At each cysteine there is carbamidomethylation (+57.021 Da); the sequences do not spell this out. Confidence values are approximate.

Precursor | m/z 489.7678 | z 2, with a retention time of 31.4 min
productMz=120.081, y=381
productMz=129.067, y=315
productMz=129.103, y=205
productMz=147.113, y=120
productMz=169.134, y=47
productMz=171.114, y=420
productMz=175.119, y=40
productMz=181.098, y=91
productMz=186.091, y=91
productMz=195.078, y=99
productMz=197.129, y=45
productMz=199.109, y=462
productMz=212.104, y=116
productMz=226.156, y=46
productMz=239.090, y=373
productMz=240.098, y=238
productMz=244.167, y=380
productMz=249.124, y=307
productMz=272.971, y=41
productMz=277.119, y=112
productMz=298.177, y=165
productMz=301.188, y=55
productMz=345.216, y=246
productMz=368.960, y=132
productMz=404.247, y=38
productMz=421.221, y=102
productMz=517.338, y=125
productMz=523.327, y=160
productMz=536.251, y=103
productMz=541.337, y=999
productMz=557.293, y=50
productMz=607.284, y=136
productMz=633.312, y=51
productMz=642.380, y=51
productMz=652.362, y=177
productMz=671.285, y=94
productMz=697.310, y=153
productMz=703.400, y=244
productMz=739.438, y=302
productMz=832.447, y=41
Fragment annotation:
- y1 +K, 147.113
- y2 +P, 244.167
- y3 +T, 345.216
- y5 +PV, 541.337
- y6 +T, 642.380
- y7 +P, 739.438
- b2 +[Gln->pyro-Glu]-QQ, 240.098
- y1-H2O, 129.103
- y2-H2O, 226.156
- y5-H2O, 523.327
- a2, 212.104
- int TPV, 298.177
Possible identities:
1. [Gln->pyro-Glu]-QQPTPVTPK 0.99
Elemental formula: C44H71N11O14
Calculated mass: 977.5182 Da
Intensity explained: 41%
Bonds covered: 6 of 8
Source protein: Histone acetyltransferase KAT7 (KAT7, O95251)
Location: 82-90
Organism: Homo sapiens
Precursor neutral mass: 977.521 Da

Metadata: Sample origin: Homo sapiens. Fragmentation was carried out by HCD.